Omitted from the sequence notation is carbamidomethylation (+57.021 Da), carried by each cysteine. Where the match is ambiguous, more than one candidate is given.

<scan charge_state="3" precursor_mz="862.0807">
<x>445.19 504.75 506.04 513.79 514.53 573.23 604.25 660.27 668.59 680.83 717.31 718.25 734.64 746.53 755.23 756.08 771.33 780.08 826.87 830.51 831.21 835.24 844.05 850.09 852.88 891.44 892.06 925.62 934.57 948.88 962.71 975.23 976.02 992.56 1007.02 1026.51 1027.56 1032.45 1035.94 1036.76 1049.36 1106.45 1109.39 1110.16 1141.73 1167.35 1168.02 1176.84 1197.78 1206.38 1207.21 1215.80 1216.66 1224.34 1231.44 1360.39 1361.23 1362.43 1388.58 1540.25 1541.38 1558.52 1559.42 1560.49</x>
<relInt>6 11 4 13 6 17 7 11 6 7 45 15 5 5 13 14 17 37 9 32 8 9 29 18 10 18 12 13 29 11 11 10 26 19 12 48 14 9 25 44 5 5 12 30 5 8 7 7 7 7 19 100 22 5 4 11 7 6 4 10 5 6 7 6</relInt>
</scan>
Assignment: GPPDFSSDEE(me)REPTPVLGSGAAAAGR (confidence 60%); alternatively GPPDFSSDE(me)EREPTPVLGSGAAAAGR (confidence 10%); alternatively GPPDFSSDEERE(me)PTPVLGSGAAAAGR (confidence 10%); alternatively GPPDFSSDEER(me)EPTPVLGSGAAAAGR (confidence 5%)
The doubt is over which residue is modified.
Protein match: Lamina-associated polypeptide 2, isoform alpha (TMPO, P42166); Location: 61-86; Taxon: Homo sapiens
Peak assignments, assuming the first: 1215.80 -> y24 2+ | 1026.51 -> y12 | 717.31 -> y9 | 780.08 -> b14 2+ | 830.51 -> y10 | 934.57 -> b17 2+ | 1035.94 -> y21 2+ | 992.56 -> y20 2+ | 891.44 -> y18 2+ | 573.23 -> y7 | 771.33 -> b14-NH3 2+ or b14-H2O 2+ | 718.25 -> y9 isotope | 1027.56 -> y12 isotope | 755.23 -> y16 2+ | 925.62 -> b17-H2O 2+ | 513.79 -> y12 2+ | 1109.39 -> y22 2+ | 962.71 -> b18 2+ | 660.27 -> y8 | 1360.39 -> b12 | 948.88 -> y19 2+ | 826.87 -> y17 2+ | 1167.35 -> y23 2+ | 1168.02 -> b24-H2O 2+ | 680.83 -> b12 2+ | 1361.23 -> b12 isotope | 1559.42 -> b14 isotope | 1558.52 -> b14 | 445.19 -> y5 | 746.53 -> y16-H2O 2+ | 1141.73 -> b23 2+ | 1106.45 -> b22 2+ | 1231.44 -> b11

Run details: This sample is of Homo sapiens origin. Recorded for this sample: strain: MCF-7; material: cells; extract: immunoprecipitate, in-gel trypsin digest. Enzyme: trypsin. The fragment scans are low resolution (about ±0.5 m/z).